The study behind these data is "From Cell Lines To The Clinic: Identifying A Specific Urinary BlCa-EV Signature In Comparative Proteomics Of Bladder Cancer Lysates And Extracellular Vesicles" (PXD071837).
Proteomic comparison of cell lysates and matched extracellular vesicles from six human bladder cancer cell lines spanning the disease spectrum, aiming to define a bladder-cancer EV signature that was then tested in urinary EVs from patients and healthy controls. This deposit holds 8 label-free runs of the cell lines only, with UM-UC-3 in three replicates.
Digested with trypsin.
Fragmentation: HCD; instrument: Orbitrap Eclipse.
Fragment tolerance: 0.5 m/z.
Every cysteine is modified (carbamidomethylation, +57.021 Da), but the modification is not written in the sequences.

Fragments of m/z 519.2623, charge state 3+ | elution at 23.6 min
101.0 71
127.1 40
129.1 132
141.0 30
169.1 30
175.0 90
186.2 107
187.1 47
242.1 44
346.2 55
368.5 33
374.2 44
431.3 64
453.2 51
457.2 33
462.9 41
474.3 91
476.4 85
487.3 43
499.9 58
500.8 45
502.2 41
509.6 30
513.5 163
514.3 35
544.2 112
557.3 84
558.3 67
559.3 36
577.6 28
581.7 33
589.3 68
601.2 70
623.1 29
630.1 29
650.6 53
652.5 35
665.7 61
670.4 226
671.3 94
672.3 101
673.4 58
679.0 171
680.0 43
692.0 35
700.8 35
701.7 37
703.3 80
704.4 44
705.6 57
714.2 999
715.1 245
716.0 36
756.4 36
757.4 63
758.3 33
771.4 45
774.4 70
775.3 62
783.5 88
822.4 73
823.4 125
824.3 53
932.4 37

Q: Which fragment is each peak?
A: y1 +R at 175.0 | y3 +QA at 374.2 | y4 +L at 487.3 | y11++ at 650.6 | y12++ +G at 679.0 | y13++ +A at 714.2 | b2 +GA at 129.1 | b10++ at 499.9 | precursor-H2O+++ at 513.5

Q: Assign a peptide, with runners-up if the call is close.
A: GAAGHRGEFDALQAR - very high

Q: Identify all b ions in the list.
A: b2 and b10.

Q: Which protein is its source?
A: Endoplasmic reticulum metallopeptidase 1 (ERMP1, Q7Z2K6), residues 99 to 113.

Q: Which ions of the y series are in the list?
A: y1, y3, y4, y11, y12 and y13.

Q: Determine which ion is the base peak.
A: Peak at m/z 714.2, assigned y13++: the last 13 residues (AGHRGEFDALQAR), charge 2+.